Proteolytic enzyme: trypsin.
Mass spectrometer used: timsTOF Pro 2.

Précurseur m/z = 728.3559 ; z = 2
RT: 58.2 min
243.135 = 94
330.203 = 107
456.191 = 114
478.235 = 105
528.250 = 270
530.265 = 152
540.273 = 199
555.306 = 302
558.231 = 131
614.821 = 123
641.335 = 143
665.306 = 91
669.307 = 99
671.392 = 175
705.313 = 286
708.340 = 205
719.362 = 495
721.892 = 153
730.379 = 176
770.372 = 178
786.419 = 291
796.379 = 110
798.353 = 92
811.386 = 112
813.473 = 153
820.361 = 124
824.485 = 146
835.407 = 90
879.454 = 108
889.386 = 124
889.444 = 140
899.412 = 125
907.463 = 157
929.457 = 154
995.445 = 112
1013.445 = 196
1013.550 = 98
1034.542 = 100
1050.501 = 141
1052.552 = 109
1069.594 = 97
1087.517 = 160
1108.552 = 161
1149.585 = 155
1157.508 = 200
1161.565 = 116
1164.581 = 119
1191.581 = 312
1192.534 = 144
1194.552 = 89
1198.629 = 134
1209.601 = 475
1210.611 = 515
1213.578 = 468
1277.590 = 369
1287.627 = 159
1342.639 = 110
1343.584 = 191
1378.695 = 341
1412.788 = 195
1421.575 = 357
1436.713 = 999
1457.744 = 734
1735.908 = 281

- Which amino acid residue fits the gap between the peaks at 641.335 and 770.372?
  The interval measures 129.037 and matches glutamate (E), residue mass 129.043.

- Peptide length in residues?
  It contains 12 residues.

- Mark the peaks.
  528.250 = y4, 641.335 = y5, 770.372 = y6, 899.412 = y7, 1013.445 = y8, 1213.578 = y10, 1342.639 = y11, 243.135 = b2, 995.445 = y8-H2O, 1108.552 = y9-H2O, 1149.585 = y10-CH4SO, 540.273 = b5-NH3, 669.307 = b6-NH3, 798.353 = b7-NH3, 719.362 = parent-H2O^2

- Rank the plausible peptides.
  * IESLNEELAYM[Oxidation]K - 0.99